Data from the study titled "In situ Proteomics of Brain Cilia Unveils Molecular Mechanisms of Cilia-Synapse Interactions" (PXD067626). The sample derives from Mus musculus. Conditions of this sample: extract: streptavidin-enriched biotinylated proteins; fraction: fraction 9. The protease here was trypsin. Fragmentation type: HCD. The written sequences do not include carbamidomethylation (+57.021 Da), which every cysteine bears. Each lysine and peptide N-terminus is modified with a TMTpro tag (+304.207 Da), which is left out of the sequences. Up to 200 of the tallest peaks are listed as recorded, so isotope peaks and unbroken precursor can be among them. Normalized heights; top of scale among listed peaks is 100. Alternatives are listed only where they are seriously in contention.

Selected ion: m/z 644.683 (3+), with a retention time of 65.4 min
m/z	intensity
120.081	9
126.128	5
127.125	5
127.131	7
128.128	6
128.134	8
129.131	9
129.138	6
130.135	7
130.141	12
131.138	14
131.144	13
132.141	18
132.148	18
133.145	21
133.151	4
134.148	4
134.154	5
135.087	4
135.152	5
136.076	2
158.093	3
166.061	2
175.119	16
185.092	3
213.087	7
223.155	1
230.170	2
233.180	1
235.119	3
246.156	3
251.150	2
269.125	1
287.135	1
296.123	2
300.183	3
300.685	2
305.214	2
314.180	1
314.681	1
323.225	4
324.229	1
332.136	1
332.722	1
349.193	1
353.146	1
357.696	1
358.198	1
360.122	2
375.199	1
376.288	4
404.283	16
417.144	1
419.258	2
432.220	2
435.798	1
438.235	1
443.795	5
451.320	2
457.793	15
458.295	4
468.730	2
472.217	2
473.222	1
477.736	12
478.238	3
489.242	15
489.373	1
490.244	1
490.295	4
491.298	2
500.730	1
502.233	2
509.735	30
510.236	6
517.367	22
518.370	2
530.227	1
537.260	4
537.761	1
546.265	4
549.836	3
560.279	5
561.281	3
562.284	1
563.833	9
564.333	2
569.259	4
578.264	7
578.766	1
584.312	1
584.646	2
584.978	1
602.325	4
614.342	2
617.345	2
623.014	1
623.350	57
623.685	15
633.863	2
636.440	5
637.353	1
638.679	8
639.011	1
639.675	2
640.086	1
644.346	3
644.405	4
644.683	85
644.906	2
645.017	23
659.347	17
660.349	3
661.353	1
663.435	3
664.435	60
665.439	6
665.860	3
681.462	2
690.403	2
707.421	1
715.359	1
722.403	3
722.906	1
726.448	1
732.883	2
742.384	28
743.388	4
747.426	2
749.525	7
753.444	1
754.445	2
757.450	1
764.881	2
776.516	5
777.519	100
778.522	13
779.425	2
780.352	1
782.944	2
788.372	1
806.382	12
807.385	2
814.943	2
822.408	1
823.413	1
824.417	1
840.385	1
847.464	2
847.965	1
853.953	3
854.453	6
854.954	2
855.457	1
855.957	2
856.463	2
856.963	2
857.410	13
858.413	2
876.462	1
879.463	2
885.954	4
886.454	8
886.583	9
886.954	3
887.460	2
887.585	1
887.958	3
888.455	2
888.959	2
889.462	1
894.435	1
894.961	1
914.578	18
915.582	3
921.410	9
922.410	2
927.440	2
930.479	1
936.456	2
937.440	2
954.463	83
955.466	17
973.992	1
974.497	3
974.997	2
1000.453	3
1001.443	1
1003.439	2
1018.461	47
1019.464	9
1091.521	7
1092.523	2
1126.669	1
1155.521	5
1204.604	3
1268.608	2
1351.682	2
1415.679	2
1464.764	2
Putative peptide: VLFLHPDM(+15.99)GIGGAER
Match probability: 0.99
Molecular formula: C80[13C]7H139N21[15N]2O24S
Calculated mass: 1931.0260 Da
Cleavages seen: 14 of 14
Source protein: Alpha-1,3/1,6-mannosyltransferase ALG2 (Alg2, Q9DBE8)
Position in protein: 17-31
Species: Mus musculus
Observed mass: 1931.027 Da
Cleavage: one end was not made by the enzyme
Stretches of unproven order: none
Annotation: y1 +R at 175.12, y3 +AE at 375.20, y4 +G at 432.22, y5 +G at 489.24, y6 +I at 602.33, y7 +G at 659.35, y8 +M(+15.99) at 806.38, y9 +D at 921.41, y10 +P at 1018.46, y10++ at 509.74, y11 +H at 1155.52, y11++ at 578.26, y12 +L at 1268.61, y13 +F at 1415.68, y14++ +L at 764.88, b1 +V at 404.28, b2 +L at 517.37, b3 +F at 664.44, b4 +L at 777.52, b5 +H at 914.58, b5++ at 457.79, b7++ +PD at 563.83, b8++ +M(+15.99) at 637.35, b9++ +G at 665.86, b10++ +I at 722.40, b12++ +GG at 779.43, b13++ +A at 814.94, b14++ +E at 879.46, y1-NH3 at 158.09, y2-NH3 at 287.14, y5-NH3 at 472.22, y6-H2O at 584.31, y8-CH4SO at 742.38, y8-H2O at 788.37, y9-CH4SO at 857.41, y10-CH4SO at 954.46, y10-H2O at 1000.45, y10-NH3 at 1001.44, y10-CH4SO++ at 477.74, y10-H2O++ at 500.73, y11-CH4SO at 1091.52, y11-CH4SO++ at 546.27, y11-H2O++ at 569.26, y12-CH4SO at 1204.60, y13-CH4SO at 1351.68, y14-CH4SO at 1464.76, y14-CH4SO++ at 732.88, a1 at 376.29, a2 at 489.37, a3 at 636.44, a4 at 749.53, a5 at 886.58, precursor-CH4SO+++ at 623.35, precursor-H2O+++ at 638.68, precursor+++ at 644.68, int PD-CO at 185.09, int PD at 213.09, int LH-CO at 223.16, int HP at 235.12, int LH at 251.15, int PDM(+15.99) at 360.12, int PDM(+15.99)G at 417.14, int PDM(+15.99)GI at 530.23, immonium F at 120.08, intact tag at 305.21, reporter at 126.13, reporter at 127.13, reporter at 127.13, reporter at 128.13, reporter at 128.13, reporter at 129.13, reporter at 129.14, reporter at 130.14, reporter at 130.14, reporter at 131.14, reporter at 131.14, reporter at 132.14, reporter at 132.15, reporter at 133.15, reporter at 133.15, reporter at 134.15, reporter at 134.15, reporter at 135.15, b5++ isotope at 458.30, y5-NH3 isotope at 473.22, y10-CH4SO++ isotope at 478.24, y5 isotope at 490.24, y10++ isotope at 510.24, b2 isotope at 518.37, b7++ isotope at 564.33, y11++ isotope at 578.77, precursor-CH4SO+++ isotope at 623.69, precursor-H2O+++ isotope at 639.01, precursor+++ isotope at 645.02, y7 isotope at 660.35, y7 2nd isotope at 661.35, b3 isotope at 665.44, b10++ isotope at 722.91, y8-CH4SO isotope at 743.39, b4 isotope at 778.52, y8 isotope at 807.39, y9-CH4SO isotope at 858.41, a5 isotope at 887.59, b5 isotope at 915.58, y9 isotope at 922.41, y10-CH4SO isotope at 955.47, y10 isotope at 1019.46, y11-CH4SO isotope at 1092.52